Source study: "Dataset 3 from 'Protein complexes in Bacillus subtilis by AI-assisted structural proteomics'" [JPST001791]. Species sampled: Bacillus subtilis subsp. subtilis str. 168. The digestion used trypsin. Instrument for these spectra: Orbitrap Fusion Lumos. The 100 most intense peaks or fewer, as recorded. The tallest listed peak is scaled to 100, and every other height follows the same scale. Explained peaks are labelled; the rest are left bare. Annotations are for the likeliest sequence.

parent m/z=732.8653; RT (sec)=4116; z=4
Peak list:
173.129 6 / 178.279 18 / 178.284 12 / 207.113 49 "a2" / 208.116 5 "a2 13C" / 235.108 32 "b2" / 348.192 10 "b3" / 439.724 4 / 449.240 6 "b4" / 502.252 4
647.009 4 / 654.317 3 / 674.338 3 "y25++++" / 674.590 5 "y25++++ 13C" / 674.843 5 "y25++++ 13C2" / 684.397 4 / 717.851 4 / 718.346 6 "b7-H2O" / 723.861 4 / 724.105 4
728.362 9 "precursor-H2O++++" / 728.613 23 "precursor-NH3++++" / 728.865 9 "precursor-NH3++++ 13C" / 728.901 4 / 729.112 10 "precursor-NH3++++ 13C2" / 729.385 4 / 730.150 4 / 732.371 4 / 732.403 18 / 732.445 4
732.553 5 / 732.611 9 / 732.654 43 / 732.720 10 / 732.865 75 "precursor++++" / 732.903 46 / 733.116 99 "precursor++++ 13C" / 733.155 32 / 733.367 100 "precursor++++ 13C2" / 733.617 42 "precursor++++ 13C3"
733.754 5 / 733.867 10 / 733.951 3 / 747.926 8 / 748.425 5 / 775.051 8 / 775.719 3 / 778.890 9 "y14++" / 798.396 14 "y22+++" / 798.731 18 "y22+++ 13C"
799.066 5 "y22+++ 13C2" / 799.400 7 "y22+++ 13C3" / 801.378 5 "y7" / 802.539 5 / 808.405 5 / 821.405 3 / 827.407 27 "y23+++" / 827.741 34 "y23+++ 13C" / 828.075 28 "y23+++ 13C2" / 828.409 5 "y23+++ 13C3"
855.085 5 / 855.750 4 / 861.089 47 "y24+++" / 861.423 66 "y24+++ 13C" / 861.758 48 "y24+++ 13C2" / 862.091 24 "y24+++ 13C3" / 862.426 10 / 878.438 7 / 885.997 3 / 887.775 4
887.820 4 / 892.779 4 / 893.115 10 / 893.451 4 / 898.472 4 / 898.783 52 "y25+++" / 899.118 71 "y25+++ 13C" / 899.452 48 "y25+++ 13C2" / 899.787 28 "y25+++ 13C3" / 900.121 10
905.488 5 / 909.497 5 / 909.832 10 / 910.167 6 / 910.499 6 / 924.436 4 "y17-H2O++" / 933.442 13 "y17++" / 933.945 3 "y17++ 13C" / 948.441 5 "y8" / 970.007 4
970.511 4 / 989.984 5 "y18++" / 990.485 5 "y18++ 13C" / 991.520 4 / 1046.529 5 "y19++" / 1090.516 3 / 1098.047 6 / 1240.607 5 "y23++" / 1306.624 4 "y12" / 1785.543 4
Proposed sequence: SFLTSAETLIHGDLHTGSIFASEHETK, confident
Modifications: none
Formula: C129H198N34O44
Monoisotopic mass: 2927.4301 Da
Matched intensity: 71%
Backbone bonds with an ion: 11 of 26
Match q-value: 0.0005
From protein: Methylthioribose kinase (mtnK, O31663)
Neutral mass: 2927.432 Da
Order not shown by the fragments: S1-F2, A6-T8, H11-D13, L14-H15, T16-I19, A21-K27